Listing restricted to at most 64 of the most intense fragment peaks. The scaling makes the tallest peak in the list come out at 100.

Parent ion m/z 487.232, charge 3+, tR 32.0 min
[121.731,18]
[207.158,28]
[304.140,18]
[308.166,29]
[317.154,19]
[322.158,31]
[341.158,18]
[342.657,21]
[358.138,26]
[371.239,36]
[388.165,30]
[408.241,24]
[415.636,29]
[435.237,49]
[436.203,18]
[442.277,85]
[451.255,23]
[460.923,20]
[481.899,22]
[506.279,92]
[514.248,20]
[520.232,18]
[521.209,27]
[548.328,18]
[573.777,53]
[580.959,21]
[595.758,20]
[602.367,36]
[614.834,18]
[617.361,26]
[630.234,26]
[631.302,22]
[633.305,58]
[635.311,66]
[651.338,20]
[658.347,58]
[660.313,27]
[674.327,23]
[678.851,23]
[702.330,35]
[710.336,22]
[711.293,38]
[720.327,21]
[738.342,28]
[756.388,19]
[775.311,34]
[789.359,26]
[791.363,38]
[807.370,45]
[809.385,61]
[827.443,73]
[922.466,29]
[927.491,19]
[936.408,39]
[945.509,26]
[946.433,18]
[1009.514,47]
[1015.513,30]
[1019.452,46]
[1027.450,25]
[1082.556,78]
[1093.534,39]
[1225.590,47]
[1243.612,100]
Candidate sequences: {"SEPHSLSSEALM[+15.9949]R": "very strong"}
Modifications: oxidation on M12
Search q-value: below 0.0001
Precursor neutral mass: 1458.674 Da
Order taken from the database: S1-E2, M12-R13
Annotation:
317.15 → b6-H2O++
322.16 → y2
371.24 → y3-CH4SO
435.24 → y3
442.28 → y4-CH4SO
506.28 → y4
573.78 → y10++
633.31 → b6-H2O
635.31 → y5
720.33 → b7-H2O
738.34 → b7
791.36 → y7-H2O
807.37 → b8-H2O
809.39 → y7
922.47 → y8
936.41 → b9-H2O
1009.51 → y9
1082.56 → y10-CH4SO
1225.59 → y11-H2O
1243.61 → y11

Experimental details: Sample organism: Homo sapiens. Sample details: material: esophageal biopsy. Peptides were produced with trypsin as the protease. Instrument | timsTOF Pro 2.